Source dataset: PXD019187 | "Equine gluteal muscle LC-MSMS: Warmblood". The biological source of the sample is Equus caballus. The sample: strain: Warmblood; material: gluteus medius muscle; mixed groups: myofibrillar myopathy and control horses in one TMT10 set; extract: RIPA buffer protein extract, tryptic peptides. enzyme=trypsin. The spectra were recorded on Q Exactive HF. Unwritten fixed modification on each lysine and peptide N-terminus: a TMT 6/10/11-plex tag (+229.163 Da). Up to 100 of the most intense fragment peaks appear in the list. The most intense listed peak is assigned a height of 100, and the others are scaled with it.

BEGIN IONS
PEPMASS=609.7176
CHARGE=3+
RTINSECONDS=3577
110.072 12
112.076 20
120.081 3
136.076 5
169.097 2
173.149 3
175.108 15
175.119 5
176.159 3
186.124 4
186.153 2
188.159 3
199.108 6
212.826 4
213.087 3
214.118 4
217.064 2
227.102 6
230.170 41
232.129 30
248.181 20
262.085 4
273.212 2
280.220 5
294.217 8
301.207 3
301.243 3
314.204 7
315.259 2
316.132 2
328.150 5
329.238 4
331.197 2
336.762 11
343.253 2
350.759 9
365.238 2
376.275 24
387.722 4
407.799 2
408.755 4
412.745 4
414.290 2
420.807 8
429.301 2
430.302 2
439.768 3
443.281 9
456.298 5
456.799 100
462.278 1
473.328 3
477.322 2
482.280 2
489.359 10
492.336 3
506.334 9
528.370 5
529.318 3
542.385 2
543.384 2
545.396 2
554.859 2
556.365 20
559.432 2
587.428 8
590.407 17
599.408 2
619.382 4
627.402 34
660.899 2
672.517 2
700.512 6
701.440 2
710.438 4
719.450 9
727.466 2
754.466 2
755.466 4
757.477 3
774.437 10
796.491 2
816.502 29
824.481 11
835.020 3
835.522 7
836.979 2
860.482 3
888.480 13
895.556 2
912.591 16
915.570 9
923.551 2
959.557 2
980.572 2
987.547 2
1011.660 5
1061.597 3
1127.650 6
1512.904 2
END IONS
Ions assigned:
ion	m/z
y1	376.275
y2	489.359
y3	590.407
y4	719.450
y5	816.502
y5²⁺	408.755
y6	915.570
y8	1127.650
b1	587.428
b1²⁺	294.217
b2	700.512
b2²⁺	350.759
b4	912.591
b4²⁺	456.799
b5	1011.660
b5²⁺	506.334
b6²⁺	554.859
b7²⁺	619.382
y4-H2O	701.440
b4-NH3	895.556
b8-H2O²⁺	660.899
a1	559.432
a2	672.517
internal PET	328.150
tag ion	230.170
Assignment: KLPDVPETLK (0.99)
Formula: C76[13C]12H150N15[15N]3O22
Share of listed intensity explained: 45%
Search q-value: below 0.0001
Protein match: Large ribosomal subunit protein uL30 (RPL7, A0A3Q2IA43)
Protein's organism: Equus caballus
Order taken from the database: P3-D4